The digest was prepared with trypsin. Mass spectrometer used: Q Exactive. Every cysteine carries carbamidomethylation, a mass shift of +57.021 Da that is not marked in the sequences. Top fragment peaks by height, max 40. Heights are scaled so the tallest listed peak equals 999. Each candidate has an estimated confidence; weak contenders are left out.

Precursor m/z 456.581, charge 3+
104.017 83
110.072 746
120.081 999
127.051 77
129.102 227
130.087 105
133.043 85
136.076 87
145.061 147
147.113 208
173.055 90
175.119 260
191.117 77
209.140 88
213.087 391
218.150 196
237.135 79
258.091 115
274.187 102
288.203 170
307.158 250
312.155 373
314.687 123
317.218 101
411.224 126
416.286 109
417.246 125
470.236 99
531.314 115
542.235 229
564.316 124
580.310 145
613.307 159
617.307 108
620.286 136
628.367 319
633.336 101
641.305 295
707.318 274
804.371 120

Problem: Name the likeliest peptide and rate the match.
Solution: FAEHGVVPDVVAK (confidence 0.99)

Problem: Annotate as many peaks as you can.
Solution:
110.072	immonium H
120.081	immonium F
129.102	y1-H2O+
130.087	y1-NH3+
147.113	y1+
191.117	a2+
213.087	internal PD
218.150	y2+
312.155	internal VPD
314.687	y6++
317.218	y3+
411.224	internal VVPD
416.286	y4+
531.314	y5+
542.235	b5+
613.307	a6+
628.367	y6+
641.305	b6+

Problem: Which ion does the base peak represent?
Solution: m/z: 120.081 | Ion: immonium F | Description: the immonium ion of phenylalanine

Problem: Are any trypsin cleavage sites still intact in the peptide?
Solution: None present.

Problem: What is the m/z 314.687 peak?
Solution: m/z 314.687 represents y6++, namely the last 6 residues (PDVVAK), charge 2+.